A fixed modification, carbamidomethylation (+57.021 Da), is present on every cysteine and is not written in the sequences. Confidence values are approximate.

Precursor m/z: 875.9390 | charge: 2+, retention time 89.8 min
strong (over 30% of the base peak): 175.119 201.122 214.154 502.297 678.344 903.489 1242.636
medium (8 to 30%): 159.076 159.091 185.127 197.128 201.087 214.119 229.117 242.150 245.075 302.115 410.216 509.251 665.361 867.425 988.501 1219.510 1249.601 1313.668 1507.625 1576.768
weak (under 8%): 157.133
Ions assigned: 175.119 is y1; 214.119 is b3; 509.251 is b6; 665.361 is y5; 867.425 is precursor-NH3 2+; 1242.636 is y10; 1313.668 is y11; 1576.768 is b15
Sequence: AAASHAYVTVDTEFLR
Probability: 0.90
Alternative assignments: none
Elemental formula: C78H119N21O25
Error: -2.9 ppm
Intensity explained: 37%
Protein match: Ribonuclease D (rnd, Q5LRG1)
Protein positions: 16-31
Protein's organism: Ruegeria pomeroyi
Stretches of unproven order: S4-H5, Y7-D11, T12-L15

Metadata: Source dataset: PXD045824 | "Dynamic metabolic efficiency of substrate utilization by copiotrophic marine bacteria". The study covers Alteromonas macleodii and Ruegeria pomeroyi DSS-3. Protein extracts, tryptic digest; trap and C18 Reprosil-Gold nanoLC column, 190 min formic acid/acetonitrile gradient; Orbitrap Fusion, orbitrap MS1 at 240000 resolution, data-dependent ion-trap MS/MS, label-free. Experimental condition: strain: DSS-3; material: cells; medium: acetate. Proteins were proteolysed with trypsin. The instrument was Orbitrap Fusion.